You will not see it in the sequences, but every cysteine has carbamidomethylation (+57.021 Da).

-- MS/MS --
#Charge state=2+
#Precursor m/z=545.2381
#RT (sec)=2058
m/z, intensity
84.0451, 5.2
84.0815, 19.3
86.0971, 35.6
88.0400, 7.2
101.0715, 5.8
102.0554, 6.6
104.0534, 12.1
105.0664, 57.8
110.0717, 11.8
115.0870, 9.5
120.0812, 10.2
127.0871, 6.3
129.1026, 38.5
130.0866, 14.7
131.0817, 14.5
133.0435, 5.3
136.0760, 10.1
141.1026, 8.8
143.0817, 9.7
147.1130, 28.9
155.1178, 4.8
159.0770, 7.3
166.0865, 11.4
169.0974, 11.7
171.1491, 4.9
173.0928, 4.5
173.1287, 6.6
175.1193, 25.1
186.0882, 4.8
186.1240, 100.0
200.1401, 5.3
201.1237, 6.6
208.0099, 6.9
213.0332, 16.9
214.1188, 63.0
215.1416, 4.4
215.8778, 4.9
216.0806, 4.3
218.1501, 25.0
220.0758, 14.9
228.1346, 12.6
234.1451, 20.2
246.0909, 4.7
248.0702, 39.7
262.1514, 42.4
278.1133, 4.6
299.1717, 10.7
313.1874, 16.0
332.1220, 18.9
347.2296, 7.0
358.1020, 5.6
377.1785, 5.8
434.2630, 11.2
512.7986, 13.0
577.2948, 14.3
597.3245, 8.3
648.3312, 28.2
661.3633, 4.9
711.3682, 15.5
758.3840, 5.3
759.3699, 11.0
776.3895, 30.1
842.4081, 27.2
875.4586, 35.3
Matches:
1) SCMNYSLSK | 0.99
Chemical formula: C44H72N12O16S2 | Precursor mass error: -1.3 ppm | Intensity explained: 30% | Taxon: Ectocarpus siliculosus | Residues the ladder does not order: S1-C2
Fragment matches:
84.0815	imm K-NH3
86.0971	imm L/I
104.0534	imm M
129.1026	y1-H2O
130.0866	y1-NH3
133.0435	imm C(cam)
136.0760	imm Y
147.1130	y1
220.0758	a2
234.1451	y2
248.0702	b2
347.2296	y3
434.2630	y4
597.3245	y5
711.3682	y6
842.4081	y7

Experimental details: Sample species: Ectocarpus siliculosus. Conditions of this sample: strain: Ec32; material: histones from isolated nuclei; extract: acid-extracted histones, SDS-PAGE gel band, protease digest. Enzyme: trypsin. Recorded with HCD fragmentation (instrument: Q Exactive HF-X).